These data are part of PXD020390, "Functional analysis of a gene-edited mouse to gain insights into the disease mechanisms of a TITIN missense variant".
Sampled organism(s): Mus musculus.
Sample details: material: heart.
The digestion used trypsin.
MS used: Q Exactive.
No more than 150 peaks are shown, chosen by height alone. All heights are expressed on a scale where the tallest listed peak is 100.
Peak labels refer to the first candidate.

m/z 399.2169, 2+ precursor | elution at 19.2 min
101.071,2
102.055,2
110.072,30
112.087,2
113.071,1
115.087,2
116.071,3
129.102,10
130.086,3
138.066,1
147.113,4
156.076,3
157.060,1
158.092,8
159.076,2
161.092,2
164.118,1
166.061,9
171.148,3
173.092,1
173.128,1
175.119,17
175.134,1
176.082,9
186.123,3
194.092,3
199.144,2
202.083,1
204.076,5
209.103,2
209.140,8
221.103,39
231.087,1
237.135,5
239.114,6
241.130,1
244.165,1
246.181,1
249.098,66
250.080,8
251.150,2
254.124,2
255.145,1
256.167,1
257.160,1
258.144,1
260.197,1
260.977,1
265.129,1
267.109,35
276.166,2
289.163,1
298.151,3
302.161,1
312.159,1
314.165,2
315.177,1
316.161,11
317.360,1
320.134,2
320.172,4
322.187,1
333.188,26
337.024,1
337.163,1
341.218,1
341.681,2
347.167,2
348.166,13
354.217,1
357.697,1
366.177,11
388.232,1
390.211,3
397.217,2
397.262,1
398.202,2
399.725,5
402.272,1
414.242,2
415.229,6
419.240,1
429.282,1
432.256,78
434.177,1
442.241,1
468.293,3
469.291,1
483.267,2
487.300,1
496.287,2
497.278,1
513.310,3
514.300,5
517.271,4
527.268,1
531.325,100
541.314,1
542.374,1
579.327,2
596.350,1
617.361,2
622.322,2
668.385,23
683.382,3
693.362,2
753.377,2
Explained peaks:
y1 +R: 175.119
y2 +T: 276.166
y3 +G: 333.188
y4 +V: 432.256
y5 +V: 531.325
y6 +H: 668.385
b2 +EH: 267.109
b3 +V: 366.177
b6²⁺ +VGT: 312.159
y1-NH3: 158.092
y3-H2O: 315.177
y3-NH3: 316.161
y4-H2O: 414.242
y4-NH3: 415.229
y5-H2O: 513.310
y5-NH3: 514.300
y5-H2O²⁺: 257.160
b2-H2O: 249.098
b3-H2O: 348.166
a1: 102.055
a2: 239.114
parent-H2O²⁺: 390.211
internal GT: 159.076
internal VV-CO: 171.148
internal VV: 199.144
internal HV-CO: 209.140
internal HV: 237.135
internal VVG: 256.167
internal VGT: 258.144
imm(H): 110.072
imm(R-NH3): 112.087
Peptide: EHVVGTR
Match confidence: very strong
Modified residues: none
Formula: C33H56N12O11
Theoretical neutral mass: 796.4192 Da
Bonds covered: 6 of 6
Source protein: Laminin subunit beta-2 (Lamb2, Q61292)
Residues: 445-451
Species: Mus musculus
Observed mass: 796.419 Da
Order taken from the database: none